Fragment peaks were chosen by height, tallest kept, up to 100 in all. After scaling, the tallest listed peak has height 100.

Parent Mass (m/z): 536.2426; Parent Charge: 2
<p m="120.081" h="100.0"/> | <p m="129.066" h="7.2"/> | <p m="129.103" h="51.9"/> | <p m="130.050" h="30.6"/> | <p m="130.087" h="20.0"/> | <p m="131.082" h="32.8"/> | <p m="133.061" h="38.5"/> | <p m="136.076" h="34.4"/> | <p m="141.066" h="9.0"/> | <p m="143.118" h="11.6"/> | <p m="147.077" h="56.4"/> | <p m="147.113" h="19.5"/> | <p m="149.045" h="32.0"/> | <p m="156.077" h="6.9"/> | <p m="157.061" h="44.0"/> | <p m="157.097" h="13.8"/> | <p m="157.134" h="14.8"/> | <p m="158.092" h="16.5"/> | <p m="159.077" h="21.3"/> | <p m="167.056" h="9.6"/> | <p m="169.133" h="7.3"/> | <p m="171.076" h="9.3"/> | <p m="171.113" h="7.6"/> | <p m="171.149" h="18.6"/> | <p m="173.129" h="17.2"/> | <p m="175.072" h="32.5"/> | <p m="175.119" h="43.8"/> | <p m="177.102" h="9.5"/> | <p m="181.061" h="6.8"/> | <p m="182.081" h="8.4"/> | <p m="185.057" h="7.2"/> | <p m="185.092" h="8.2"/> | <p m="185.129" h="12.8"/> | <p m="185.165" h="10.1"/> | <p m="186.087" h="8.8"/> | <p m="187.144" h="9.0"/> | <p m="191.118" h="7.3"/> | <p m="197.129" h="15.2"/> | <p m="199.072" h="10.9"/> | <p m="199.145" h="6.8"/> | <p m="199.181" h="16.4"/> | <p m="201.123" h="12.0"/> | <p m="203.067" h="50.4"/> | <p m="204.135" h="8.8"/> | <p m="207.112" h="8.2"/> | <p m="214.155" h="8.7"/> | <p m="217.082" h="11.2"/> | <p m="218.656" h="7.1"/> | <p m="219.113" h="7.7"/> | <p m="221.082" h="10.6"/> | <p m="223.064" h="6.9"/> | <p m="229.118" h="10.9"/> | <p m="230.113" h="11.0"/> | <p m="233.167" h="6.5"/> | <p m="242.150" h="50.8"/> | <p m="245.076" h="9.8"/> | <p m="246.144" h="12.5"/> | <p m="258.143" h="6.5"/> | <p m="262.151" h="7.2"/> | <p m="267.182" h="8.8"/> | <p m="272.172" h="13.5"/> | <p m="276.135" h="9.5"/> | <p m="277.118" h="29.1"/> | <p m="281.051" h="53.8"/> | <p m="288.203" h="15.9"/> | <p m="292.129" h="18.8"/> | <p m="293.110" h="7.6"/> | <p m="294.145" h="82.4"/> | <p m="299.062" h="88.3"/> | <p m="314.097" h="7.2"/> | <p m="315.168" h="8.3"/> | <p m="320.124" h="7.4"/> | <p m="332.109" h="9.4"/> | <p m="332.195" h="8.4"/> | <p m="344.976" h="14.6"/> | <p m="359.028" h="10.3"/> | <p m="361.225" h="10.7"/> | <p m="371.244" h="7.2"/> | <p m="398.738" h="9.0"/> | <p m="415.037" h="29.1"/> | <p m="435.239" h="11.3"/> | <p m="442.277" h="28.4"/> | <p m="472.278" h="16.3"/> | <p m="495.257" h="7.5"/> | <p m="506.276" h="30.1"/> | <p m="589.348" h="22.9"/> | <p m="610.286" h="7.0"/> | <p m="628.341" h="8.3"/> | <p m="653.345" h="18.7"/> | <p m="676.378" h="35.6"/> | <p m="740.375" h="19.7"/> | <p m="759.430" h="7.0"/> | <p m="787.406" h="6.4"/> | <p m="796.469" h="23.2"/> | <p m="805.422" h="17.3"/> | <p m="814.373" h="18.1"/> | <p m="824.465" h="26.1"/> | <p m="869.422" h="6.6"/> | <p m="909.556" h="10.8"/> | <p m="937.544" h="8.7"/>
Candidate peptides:
- SDESFAM[+15.9949]IR (confidence 99%)
Modified residues: oxidation on M7 | Chemical formula: C44H70N12O17S | Protein: Succinyl-CoA:3-ketoacid coenzyme A transferase 1, mitochondrial (Oxct1, Q9D0K2) | Position in protein: 382-390 | Order not shown by the fragments: S1-D2
Peak identities: F immonium = 120.081; b2+ = 203.067; y1+ = 175.119; y6-CH4SO+ = 676.378; a2+ = 175.072; y4+ = 506.276; y4-CH4SO+ = 442.277; y5-CH4SO+ = 589.348; y6+ = 740.375; y5+ = 653.345; y7-CH4SO+ = 805.422; y1-NH3+ = 158.092; y2+ = 288.203; y3+ = 435.239; b3+ = 332.109; b2-H2O+ = 185.057; b3-H2O+ = 314.097; y7+ = 869.422

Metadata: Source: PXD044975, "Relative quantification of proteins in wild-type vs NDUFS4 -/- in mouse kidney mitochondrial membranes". Sample source (organism): Mus musculus. Kidney mitochondrial membranes (20 µg) digested with trypsin in 0.5% deoxycholate for 48 h; deoxycholate removed by ethyl acetate extraction; nano C18 reverse-phase LC, 84 min gradient; Q Exactive Plus, HCD top-10 DDA, label-free. Sample conditions: material: kidney mitochondrial membranes; genotype: wild type; health: healthy; time: age 4-5 weeks. Enzyme: trypsin. The fragmentation method was HCD.